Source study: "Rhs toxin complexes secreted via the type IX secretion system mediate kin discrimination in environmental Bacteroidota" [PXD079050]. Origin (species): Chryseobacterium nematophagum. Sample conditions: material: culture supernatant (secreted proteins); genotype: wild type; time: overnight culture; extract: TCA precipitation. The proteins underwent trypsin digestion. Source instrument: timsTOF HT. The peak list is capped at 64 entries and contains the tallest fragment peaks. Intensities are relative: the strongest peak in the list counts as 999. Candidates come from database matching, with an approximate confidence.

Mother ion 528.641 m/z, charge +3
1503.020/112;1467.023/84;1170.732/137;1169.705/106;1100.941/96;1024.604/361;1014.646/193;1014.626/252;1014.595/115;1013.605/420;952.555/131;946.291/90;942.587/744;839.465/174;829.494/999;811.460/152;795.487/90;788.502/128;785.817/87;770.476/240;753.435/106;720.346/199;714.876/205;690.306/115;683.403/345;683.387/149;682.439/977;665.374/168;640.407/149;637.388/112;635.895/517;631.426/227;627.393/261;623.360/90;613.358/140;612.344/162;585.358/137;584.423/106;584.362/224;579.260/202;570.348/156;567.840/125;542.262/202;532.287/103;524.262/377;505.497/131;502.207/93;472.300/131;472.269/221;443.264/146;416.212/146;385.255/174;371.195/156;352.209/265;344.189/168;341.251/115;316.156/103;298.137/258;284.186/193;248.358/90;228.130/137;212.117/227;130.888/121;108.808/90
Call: DSLVGVALFLTHLAK
Reliability: 90%
PTMs: none
Chemical formula: C74H122N18O20
Theoretical neutral mass: 1582.9083 Da
Matched intensity: 28%
Backbone bonds with an ion: 5 of 14
From protein: Phosphoglucosamine mutase (glmM, A0A3M7TDI4)
Position in protein: 347-361
Marked peaks:
829.494: y7
682.439: y13-18^2
942.587: y8
1013.605: y9
298.137: b3-18
585.358: y11^2
1169.705: y11
316.156: b3